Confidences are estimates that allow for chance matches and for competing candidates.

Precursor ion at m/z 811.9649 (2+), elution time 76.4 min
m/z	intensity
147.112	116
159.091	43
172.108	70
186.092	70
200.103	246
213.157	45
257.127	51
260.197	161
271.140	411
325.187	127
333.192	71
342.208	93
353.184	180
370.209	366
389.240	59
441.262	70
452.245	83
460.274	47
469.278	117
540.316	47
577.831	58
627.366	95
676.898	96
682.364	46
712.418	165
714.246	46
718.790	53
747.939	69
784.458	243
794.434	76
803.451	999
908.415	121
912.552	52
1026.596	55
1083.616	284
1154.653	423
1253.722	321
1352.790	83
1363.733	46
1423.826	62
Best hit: QAAVVAGNKPNLAELK
Assignment confidence: 99%
Mods: none
Molecular formula: C71H123N21O22
Precursor mass error: +0.1 ppm
Bond coverage: 13 of 15
Measured neutral mass: 1621.915 Da
Residues the ladder does not order: P10-L12
Fragment assignments: 147.112 (y1), 172.108 (a2), 200.103 (b2), 260.197 (y2), 271.140 (b3), 325.187 (internal PNL), 353.184 (b4-NH3), 370.209 (b4), 389.240 (y3), 460.274 (y4), 469.278 (b5), 540.316 (b6), 577.831 (y11 2+), 627.366 (y12 2+), 676.898 (y13 2+), 682.364 (b14 2+), 712.418 (y14 2+), 747.939 (y15 2+), 784.458 (y7), 803.451 (parent-NH3 2+), 912.552 (y8), 1026.596 (y9), 1083.616 (y10), 1154.653 (y11), 1253.722 (y12), 1352.790 (y13), 1363.733 (b14), 1423.826 (y14)

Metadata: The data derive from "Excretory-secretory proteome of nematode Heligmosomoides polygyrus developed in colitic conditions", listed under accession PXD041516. This sample is of Heligmosomoides polygyrus bakeri origin. Experimental condition: material: excretory-secretory products; time: L4 stage (6 days post infection). The sample was digested using trypsin. Acquisition instrument: LTQ Orbitrap Elite.